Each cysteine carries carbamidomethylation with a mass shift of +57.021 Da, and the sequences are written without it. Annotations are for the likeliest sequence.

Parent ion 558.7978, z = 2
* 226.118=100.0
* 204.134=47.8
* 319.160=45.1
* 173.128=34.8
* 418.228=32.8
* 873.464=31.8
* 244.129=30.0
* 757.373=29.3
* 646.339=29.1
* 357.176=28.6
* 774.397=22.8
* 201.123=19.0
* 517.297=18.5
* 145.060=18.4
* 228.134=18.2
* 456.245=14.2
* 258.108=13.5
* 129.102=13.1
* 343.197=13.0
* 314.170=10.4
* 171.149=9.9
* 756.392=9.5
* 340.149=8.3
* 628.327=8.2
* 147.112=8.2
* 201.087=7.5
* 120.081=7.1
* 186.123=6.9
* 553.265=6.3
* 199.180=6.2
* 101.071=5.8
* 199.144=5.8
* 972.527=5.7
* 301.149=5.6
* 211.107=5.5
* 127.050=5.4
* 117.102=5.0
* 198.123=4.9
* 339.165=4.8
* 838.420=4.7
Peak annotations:
147.112  y1 +K
204.134  y2 +G
319.160  y3 +D
418.228  y4 +V
517.297  y5 +V
646.339  y6 +E
774.397  y7 +Q
873.464  y8 +V
972.527  y9 +V
145.060  b1 +(+43.01)-T
244.129  b2 +V
343.197  b3 +V
129.102  y1-H2O
186.123  y2-H2O
301.149  y3-H2O
628.327  y6-H2O
756.392  y7-H2O
757.373  y7-NH3
226.118  b2-H2O
171.149  VV-CO internal
199.144  VV internal
228.134  VQ internal
258.108  QE internal
314.170  VVD internal
339.165  VQE-H2O internal
357.176  VQE internal
456.245  VVQE internal
101.071  Imm-Q
Proposed peptide: (+43.01)-TVVQEVVDGK, high
Cleavages seen: 9 of 9
From protein: Keratin, type I cytoskeletal 20 (KRT20, P35900)
Residues: 402-411
Measured neutral mass: 1115.581 Da
Residues whose order the peaks leave open: none

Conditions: The specimen is from Homo sapiens. The data were collected using HCD fragmentation.